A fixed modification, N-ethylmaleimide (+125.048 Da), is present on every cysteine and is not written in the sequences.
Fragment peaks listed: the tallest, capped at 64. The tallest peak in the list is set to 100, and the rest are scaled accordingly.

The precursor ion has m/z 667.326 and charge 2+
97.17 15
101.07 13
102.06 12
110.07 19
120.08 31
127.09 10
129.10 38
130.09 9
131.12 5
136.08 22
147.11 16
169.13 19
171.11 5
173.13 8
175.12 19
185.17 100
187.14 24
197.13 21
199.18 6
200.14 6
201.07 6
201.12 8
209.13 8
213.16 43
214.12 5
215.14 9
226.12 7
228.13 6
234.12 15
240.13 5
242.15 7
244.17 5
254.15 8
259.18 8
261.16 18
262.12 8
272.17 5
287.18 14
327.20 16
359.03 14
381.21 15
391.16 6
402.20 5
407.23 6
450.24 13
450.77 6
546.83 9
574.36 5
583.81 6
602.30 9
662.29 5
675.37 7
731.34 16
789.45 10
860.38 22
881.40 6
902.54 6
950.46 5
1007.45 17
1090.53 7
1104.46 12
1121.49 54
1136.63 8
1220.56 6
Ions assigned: 147.11 -> y1+ +K | 261.16 -> y2+ +N | 602.30 -> y4+ +CI | 731.34 -> y5+ +E | 860.38 -> y6+ +E | 1007.45 -> y7+ +F | 1121.49 -> y8+ +N | 1220.56 -> y9+ +V | 213.16 -> b2+ +LV | 327.20 -> b3+ +N | 129.10 -> y1-H2O+ | 130.09 -> y1-NH3+ | 1104.46 -> y8-NH3+ | 185.17 -> a2+ | 200.14 -> int(IN-CO) | 214.12 -> int(VN) | 228.13 -> int(IN) | 234.12 -> int(NF-CO) | 262.12 -> int(NF) | 391.16 -> int(NFE) | 102.06 -> imm. E | 120.08 -> imm. F
Interpretation: LVNFEECINK - confident, 99%
Modified residues: only the fixed ones
Elemental formula: C59H92N14O19S
Share of listed intensity explained: 53%
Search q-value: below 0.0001
From protein: Short stop, isoform H (shot, A1Z9J3)
Order not shown by the fragments: C7-I8

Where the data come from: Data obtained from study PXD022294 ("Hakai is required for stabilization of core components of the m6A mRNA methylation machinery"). The sample was taken from Drosophila melanogaster. Sample conditions: strain: S2R+; material: cells; genotype: control knockdown (lacZ dsRNA). Digest: trypsin. Instrument used: Q Exactive Plus. Fragmentation used: HCD.